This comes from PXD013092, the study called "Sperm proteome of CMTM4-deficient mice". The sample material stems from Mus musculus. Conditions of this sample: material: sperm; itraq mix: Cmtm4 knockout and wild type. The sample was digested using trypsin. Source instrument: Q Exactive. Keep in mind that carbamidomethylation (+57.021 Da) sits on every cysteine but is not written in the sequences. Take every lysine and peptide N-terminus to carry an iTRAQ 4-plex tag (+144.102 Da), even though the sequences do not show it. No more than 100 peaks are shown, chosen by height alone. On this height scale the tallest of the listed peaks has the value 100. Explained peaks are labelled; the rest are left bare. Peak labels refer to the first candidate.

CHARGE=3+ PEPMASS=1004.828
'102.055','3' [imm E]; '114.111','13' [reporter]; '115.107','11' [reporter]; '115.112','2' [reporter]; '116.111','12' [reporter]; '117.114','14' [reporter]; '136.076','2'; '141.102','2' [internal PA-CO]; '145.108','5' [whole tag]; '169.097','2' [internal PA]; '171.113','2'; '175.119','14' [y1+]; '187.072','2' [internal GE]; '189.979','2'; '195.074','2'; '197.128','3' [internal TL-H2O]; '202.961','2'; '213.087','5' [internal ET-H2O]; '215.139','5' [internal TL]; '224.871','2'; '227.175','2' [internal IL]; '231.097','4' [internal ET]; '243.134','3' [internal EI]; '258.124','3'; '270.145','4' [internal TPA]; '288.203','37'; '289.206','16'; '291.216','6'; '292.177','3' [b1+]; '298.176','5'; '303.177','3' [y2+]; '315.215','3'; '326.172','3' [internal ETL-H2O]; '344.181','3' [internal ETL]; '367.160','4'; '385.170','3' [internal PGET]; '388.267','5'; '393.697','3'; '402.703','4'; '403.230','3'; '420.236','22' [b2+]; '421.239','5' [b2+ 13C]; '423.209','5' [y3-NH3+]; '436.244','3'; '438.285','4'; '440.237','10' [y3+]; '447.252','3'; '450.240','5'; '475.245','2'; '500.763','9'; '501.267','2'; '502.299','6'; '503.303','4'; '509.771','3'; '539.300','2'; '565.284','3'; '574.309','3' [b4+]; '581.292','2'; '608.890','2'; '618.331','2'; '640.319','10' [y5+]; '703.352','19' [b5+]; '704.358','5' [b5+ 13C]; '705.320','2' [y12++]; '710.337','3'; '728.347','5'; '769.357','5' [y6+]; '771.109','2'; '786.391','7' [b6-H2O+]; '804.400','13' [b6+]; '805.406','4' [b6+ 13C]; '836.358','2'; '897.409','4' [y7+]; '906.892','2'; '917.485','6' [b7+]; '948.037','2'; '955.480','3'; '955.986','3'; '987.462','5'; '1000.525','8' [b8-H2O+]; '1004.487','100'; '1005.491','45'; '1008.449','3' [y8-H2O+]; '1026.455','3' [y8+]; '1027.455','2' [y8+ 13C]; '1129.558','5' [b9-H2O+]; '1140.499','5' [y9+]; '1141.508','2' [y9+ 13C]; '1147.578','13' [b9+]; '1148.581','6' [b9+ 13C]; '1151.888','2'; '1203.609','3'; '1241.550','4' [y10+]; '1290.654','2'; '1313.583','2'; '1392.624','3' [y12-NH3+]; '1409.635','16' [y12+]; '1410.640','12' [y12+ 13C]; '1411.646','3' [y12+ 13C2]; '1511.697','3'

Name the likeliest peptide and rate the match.
FQPGETLTEILETPATNEQEAEHQR - confident, 99%

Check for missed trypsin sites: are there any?
None were missed.

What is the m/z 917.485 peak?
m/z 917.485: b7+, the first 7 residues (FQPGETL), charge 1+.

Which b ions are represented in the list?
b1, b2, b4, b5, b6, b7 and b9.